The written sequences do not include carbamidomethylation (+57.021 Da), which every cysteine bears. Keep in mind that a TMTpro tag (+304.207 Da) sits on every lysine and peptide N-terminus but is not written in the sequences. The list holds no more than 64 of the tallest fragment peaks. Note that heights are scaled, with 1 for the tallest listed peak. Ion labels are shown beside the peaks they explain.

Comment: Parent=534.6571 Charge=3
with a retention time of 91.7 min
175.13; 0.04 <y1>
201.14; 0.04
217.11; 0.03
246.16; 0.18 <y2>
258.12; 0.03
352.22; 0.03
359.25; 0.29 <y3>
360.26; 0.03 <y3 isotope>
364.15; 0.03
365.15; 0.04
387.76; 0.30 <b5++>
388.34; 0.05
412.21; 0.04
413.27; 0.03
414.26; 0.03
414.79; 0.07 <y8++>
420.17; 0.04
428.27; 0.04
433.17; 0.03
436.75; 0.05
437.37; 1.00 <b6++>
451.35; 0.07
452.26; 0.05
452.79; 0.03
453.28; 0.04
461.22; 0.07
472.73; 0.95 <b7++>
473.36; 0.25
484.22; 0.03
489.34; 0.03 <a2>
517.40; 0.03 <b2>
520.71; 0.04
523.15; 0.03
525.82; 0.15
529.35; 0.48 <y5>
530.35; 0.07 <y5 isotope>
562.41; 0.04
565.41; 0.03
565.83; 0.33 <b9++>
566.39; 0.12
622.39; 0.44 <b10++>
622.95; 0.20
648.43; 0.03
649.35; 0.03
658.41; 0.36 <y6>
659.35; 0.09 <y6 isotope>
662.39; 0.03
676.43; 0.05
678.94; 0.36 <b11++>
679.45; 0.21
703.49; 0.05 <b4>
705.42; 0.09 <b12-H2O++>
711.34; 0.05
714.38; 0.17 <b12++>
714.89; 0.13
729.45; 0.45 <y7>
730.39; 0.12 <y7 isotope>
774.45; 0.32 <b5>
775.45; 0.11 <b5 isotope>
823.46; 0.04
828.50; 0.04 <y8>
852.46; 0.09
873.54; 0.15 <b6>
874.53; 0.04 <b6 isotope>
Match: VIADAVAEGLIAR, high, 99%
Mods: only the fixed ones
Molecular formula: C65[13C]7H125N17[15N]2O21
Calculated mass: 1600.9473 Da
Backbone bonds with an ion: 10 of 12
Protein: Small ribosomal subunit protein uS2 (rpsB, A0A291QG86)
Neutral mass: 1600.949 Da
Stretches of unproven order: V1-I2, A3-D4

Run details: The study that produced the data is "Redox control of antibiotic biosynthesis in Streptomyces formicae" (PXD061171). The sample under study is from Streptomyces formicae. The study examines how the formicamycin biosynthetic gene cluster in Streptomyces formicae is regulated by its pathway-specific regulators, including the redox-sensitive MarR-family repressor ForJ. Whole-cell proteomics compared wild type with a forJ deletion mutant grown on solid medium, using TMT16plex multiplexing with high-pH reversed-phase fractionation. Experimental condition: material: whole-cell biomass; medium: SFM agar; time: 5 days growth. Enzyme used for proteolysis: trypsin. Mass spectrometer Orbitrap Eclipse, fragmentation CID. Expect fragment mass errors of up to 0.5 m/z.